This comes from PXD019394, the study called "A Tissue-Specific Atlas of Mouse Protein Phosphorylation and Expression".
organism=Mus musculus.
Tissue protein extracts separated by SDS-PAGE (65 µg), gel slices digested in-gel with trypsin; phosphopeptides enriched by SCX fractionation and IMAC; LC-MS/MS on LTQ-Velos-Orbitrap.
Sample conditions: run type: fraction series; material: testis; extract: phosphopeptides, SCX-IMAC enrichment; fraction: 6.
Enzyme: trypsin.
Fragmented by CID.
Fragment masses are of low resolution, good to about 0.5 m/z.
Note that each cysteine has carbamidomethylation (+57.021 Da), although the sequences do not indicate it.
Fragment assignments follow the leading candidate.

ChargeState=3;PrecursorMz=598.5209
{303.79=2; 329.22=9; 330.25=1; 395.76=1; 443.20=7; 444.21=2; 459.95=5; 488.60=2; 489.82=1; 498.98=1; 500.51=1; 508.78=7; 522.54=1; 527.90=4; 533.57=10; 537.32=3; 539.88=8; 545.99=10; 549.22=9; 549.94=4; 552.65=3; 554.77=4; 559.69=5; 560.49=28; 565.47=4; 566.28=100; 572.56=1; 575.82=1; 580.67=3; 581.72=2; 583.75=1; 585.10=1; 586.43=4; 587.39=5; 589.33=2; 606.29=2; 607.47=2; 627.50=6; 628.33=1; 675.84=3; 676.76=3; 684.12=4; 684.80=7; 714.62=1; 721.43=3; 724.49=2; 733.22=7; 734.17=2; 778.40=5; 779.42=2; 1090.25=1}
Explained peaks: 508.78: y8++, 443.20: b3 +S[Phospho]CD, 606.29: b4 +Y, 459.95: y8-H3PO4++, 545.99: y10-H3PO4++, 627.50: y11-H3PO4++, 684.80: y12-H3PO4++, 444.21: b3 isotope
Ranked matches:
1. S[Phospho]CDYGDVS[Phospho]QCGETR | 0.70
2. S[Phospho]CDYGDVSQCGET[Phospho]R | 0.20
These differ only in where the modification sits.
Protein: Zinc finger protein 952 (Zfp952, B0V2W4) | Measured neutral mass: 1792.541 Da